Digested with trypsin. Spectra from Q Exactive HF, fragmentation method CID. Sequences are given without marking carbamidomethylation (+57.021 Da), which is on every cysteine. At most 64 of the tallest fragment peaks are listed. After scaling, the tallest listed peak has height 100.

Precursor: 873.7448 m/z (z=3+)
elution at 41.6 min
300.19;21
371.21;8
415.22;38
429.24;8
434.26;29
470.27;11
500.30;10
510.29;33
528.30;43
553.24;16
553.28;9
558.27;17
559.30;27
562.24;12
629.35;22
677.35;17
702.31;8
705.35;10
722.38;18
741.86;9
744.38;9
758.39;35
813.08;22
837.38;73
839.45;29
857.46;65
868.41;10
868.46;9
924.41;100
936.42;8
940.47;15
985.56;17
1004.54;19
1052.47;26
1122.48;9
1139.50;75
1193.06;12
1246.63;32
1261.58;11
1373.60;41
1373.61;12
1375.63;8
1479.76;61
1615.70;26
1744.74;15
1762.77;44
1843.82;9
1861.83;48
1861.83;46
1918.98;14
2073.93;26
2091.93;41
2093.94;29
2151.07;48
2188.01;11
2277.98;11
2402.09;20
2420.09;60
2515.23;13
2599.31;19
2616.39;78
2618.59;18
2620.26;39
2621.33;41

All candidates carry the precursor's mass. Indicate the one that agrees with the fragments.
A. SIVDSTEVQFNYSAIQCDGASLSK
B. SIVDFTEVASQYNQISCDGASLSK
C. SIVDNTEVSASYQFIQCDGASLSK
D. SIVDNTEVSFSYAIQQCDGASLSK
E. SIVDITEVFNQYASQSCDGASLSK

Answer E: SIVDITEVFNQYASQSCDGASLSK. Counting the matched b and y ions gives 5 for A, 6 for B, 5 for C, 5 for D and 19 for E.

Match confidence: very strong
Matched peaks: 434.26: y(4), 677.35: y(7), 837.38: y(8), 924.41: y(9), 1052.47: y(10), 1139.50: y(11), 1373.60: y(13), 1615.70: y(15), 1762.77: y(16), 1861.83: y(17), 2091.93: y(19), 300.19: b(3), 415.22: b(4), 528.30: b(5), 629.35: b(6), 758.39: b(7), 857.46: b(8), 1004.54: b(9), 1246.63: b(11), 1122.48: y(11)-NH3, 1843.82: y(17)-H2O, 2073.93: y(19)-H2O, 2188.01: y(20)-NH3, 2402.09: y(22)-NH3, 510.29: b(5)-H2O, 839.45: b(8)-H2O, 553.24: internal-FNQY